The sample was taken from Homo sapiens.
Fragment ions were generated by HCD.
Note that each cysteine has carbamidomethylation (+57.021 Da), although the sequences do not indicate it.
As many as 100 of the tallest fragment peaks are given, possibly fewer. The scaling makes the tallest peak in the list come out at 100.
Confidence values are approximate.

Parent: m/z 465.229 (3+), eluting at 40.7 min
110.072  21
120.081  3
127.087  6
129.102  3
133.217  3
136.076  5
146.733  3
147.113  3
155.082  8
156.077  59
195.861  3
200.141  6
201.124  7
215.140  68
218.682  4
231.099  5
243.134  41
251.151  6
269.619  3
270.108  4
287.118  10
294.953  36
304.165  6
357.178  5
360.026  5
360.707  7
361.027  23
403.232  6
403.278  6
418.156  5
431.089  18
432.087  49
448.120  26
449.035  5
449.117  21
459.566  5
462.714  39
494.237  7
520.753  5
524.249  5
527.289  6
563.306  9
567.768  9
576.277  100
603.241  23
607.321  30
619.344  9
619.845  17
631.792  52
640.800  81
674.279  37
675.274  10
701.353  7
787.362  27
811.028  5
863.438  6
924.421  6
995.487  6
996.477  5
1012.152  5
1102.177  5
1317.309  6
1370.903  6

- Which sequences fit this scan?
  1. LENIHLAGQMMH (confidence 99%)

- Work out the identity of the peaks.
  y1 = 156.077, y2 = 287.118, y3 = 418.156, y5 = 603.241, y6 = 674.279, y7 = 787.362, y8 = 924.421, y8^2 = 462.714, y10^2 = 576.277, y11^2 = 640.800, b2 = 243.134, b3 = 357.178, b5 = 607.321, b5^2 = 304.165, b6^2 = 360.707, y10-NH3^2 = 567.768, y11-H2O^2 = 631.792, a2 = 215.140, int IH = 251.151, int ENIH = 494.237, imm(H) = 110.072